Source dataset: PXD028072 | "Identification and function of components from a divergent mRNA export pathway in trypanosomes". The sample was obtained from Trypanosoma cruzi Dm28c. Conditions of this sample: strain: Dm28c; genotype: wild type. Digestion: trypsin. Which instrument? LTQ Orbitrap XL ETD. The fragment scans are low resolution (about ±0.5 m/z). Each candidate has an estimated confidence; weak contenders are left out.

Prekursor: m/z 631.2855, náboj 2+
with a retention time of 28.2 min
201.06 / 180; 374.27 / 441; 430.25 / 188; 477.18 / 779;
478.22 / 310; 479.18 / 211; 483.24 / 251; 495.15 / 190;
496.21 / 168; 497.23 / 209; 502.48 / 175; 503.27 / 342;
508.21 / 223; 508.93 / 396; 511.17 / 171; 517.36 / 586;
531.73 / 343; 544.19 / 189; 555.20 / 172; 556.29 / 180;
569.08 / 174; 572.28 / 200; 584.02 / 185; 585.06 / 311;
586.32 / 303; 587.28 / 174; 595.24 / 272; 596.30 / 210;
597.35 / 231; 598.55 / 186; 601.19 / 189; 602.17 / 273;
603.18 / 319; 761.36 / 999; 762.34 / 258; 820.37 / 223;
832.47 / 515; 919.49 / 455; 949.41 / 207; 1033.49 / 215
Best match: DLNSAEEEAQR - 0.99
Calculated monoisotopic mass: 1260.5582 Da
Matched intensity: 38%
Bonds covered: 6 of 10
Taxon: Trypanosoma cruzi
Peak assignments:
m/z 374.27: y3+
m/z 503.27: y4+
m/z 761.36: y6+
m/z 832.47: y7+
m/z 919.49: y8+
m/z 1033.49: y9+
m/z 517.36: y9++
m/z 430.25: b4+
m/z 483.24: b5-H2O+
m/z 201.06: a2+
m/z 762.34: y6+ isotope